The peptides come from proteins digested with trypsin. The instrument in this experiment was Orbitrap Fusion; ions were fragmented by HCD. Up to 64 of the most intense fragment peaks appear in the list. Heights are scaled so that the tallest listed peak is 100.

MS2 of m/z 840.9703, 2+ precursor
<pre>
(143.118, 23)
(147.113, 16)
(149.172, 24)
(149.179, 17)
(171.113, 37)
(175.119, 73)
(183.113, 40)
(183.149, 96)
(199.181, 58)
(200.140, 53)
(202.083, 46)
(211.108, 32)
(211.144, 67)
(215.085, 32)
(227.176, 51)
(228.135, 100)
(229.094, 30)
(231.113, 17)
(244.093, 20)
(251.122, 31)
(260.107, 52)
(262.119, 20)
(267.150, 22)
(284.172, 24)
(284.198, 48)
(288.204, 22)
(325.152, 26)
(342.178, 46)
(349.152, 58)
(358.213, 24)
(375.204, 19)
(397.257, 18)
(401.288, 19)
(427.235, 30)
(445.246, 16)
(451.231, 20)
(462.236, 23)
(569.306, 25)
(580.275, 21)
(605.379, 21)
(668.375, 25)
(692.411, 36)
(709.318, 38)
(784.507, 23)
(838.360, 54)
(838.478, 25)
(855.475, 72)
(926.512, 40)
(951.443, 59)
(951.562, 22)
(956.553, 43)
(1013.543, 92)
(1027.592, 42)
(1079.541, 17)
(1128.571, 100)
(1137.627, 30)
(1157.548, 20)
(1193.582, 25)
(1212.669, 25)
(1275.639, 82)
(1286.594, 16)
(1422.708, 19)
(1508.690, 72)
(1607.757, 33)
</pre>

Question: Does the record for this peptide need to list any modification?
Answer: The answer is no.

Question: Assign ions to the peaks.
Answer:
m/z 147.113: y1 +K
m/z 284.172: y2 +H
m/z 397.257: y3 +L
m/z 569.306: y5 +GD
m/z 668.375: y6 +V
m/z 838.478: y8 +GI
m/z 951.562: y9 +L
m/z 1137.627: y11 +AD
m/z 211.144: b2 +PI
m/z 358.213: b3 +F
m/z 445.246: b4 +S
m/z 427.235: b4-H2O
m/z 183.149: a2

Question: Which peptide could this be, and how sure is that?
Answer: PIFSVADLGIVGDLHK - very strong, 99%

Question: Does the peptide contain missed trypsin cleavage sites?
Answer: There are none.